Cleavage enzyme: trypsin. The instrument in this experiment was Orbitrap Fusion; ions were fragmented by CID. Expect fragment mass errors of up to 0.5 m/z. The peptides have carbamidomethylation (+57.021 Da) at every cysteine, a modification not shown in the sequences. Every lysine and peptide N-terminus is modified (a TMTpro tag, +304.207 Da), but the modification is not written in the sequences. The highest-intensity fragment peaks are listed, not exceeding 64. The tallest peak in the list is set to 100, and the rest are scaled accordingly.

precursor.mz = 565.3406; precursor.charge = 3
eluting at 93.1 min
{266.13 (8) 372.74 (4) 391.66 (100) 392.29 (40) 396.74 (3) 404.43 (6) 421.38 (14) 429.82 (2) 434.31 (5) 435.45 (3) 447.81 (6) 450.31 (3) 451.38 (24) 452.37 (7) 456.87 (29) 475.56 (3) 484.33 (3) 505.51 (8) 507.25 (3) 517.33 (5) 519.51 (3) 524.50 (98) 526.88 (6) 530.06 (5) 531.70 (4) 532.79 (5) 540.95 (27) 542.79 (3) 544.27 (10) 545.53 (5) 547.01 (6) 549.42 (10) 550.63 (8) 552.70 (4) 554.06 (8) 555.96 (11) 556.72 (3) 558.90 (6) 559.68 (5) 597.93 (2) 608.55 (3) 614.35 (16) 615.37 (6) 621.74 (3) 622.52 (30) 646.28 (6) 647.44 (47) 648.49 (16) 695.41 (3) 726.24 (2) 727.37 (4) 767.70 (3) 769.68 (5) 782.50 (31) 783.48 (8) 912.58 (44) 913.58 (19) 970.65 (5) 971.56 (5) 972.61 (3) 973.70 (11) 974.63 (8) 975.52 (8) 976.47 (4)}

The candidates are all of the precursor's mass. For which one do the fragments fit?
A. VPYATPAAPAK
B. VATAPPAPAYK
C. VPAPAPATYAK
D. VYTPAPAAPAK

Candidate B, VATAPPAPAYK. The matched b and y ions number 4 for A, 11 for B, 3 for C and 4 for D.

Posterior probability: 0.99
Peak labels:
- y1+ +K, 451.38
- y2+ +Y, 614.35
- y4+ +PA, 782.50
- y4++, 391.66
- y7++ +PPA, 524.50
- b1+ +V, 404.43
- b4+ +ATA, 647.44
- b5++ +P, 372.74
- b6++ +P, 421.38
- b7+ +A, 912.58
- b7++, 456.87
- b9++ +PA, 540.95
- b10++ +Y, 622.52
- y1-NH3+, 434.31
- y1+ iso1, 452.37
- y2+ iso1, 615.37
- b4+ iso1, 648.49
- y4+ iso1, 783.48
- b7+ iso1, 913.58